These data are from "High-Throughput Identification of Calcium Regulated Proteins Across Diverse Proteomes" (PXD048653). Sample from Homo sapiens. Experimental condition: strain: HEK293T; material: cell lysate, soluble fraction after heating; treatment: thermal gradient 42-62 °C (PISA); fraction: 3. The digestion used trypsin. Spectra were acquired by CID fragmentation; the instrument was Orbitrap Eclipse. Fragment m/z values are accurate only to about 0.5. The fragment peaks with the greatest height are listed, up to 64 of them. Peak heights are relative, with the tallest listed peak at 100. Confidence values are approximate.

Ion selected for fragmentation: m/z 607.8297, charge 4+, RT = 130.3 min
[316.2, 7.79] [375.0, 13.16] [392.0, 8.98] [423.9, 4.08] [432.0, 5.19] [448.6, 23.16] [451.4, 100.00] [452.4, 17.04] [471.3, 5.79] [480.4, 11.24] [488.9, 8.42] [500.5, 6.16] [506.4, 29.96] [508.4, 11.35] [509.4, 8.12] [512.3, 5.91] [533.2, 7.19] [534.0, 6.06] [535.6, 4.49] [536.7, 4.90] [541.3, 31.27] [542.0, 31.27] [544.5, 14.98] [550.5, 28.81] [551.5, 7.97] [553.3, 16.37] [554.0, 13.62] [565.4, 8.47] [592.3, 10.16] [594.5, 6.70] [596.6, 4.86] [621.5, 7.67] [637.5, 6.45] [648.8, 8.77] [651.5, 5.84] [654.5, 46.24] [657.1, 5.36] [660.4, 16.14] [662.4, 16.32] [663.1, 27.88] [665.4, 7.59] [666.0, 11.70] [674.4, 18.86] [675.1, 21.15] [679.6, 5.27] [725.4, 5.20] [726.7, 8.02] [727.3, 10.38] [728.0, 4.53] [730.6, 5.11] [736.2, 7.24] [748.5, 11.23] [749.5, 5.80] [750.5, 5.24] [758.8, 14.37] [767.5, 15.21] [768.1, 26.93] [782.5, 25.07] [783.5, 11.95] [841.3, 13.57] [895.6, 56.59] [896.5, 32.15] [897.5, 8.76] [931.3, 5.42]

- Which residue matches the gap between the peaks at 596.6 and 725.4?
  Observed difference: 128.8. Matching residue: glutamate (E). Residue mass: 129.0.

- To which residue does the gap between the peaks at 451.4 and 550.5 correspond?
  The difference is 99.1, which corresponds to valine (V), residue mass 99.1.

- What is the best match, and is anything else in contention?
  * [+304.2071]-GFSEGLWEIENNPTVK[+304.2071] (very strong)

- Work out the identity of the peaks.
  375.0 y4++; 432.0 y5++; 451.4 y1; 452.4 y1 isotope; 488.9 y6++; 541.3 b7++; 550.5 y2; 551.5 y2 isotope; 553.3 y7++; 596.6 b3; 651.5 y3; 662.4 b9++; 674.4 y9++; 725.4 b4; 727.3 b10++; 730.6 y4-H2O; 748.5 y4; 749.5 y4 isotope; 767.5 y10++; 782.5 b5; 783.5 b5 isotope; 841.3 b12++; 895.6 b6; 896.5 b6 isotope

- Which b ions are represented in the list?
  b3, b4, b5, b6, b7, b9, b10 and b12.